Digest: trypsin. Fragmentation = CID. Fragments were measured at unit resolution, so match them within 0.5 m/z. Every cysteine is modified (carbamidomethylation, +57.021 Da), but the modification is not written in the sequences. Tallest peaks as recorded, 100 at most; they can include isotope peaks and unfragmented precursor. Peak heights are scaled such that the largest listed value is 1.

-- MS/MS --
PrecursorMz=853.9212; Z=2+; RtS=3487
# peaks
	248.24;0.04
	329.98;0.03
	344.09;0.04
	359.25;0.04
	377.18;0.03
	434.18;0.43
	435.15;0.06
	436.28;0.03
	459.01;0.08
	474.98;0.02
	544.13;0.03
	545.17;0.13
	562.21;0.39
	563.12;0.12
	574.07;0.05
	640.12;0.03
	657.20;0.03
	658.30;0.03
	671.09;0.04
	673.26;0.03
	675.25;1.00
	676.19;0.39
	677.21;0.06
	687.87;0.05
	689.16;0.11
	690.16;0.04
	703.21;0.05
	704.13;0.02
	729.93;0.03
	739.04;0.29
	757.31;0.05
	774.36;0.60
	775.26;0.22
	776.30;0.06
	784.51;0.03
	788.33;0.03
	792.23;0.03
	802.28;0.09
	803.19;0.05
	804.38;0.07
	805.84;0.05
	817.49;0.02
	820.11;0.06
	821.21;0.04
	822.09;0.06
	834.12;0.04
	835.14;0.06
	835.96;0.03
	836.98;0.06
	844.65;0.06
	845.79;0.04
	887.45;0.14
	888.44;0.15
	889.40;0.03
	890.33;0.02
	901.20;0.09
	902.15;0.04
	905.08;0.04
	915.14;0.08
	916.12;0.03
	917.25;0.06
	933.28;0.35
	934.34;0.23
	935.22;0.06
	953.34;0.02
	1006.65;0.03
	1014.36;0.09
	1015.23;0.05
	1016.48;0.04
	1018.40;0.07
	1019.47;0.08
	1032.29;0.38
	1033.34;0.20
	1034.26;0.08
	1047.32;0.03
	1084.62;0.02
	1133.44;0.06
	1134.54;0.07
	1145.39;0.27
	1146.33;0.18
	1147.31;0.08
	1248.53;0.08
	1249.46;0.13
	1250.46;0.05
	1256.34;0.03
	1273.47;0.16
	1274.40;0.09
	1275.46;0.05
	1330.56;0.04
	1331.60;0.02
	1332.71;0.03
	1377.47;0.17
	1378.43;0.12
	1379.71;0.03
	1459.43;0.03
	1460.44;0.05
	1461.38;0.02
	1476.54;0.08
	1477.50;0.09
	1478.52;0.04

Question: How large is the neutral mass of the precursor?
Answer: Mass (neutral) 1705.828 Da, computed as (m/z − 1.00728) × 2.

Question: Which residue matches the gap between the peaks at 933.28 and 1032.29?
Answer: The interval measures 99.01 and matches valine (V), residue mass 99.07.

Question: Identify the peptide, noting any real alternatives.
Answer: VMVEDDMLVIQGETK - 99%

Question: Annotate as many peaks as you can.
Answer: 675.25 y_6, 774.36 y_7, 434.18 y_4, 562.21 y_5, 676.19 y_6+i, 1032.29 b_9, 933.28 b_8, 739.04 y_13^2, 1145.39 b_10, 934.34 b_8+i, 775.26 y_7+i, 1033.34 b_9+i, 1146.33 b_10+i, 1377.47 y_12, 1273.47 b_11, 887.45 y_8, 545.17 y_5-NH3, 563.12 y_5+i, 1378.43 y_12+i, 689.16 b_6, 802.28 b_7-H2O, 1477.50 y_13+i, 1274.40 b_11+i, 1014.36 b_9-H2O, 1476.54 y_13, 1248.53 y_11, 459.01 b_4, 1018.40 y_9, 435.15 y_4+i, 1133.44 y_10, 574.07 b_5, 803.19 b_7-H2O+i, 1015.23 b_9-H2O+i, 757.31 y_7-NH3, 690.16 b_6+i, 1330.56 b_12, 671.09 b_6-H2O, 657.20 y_6-H2O, 329.98 b_3, 544.13 y_5-H2O, 792.23 a_7, 377.18 y_3, 1331.60 b_12+i

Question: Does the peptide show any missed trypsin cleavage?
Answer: No.

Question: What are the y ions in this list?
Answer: y3, y4, y5, y6, y7, y8, y9, y10, y11, y12 and y13.

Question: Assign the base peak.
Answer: The m/z 675.25 peak is y_6, meaning the last 6 residues (IQGETK), charge 1+.

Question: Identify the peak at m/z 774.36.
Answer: For m/z 774.36, the assignment is y_7: the last 7 residues (VIQGETK), charge 1+.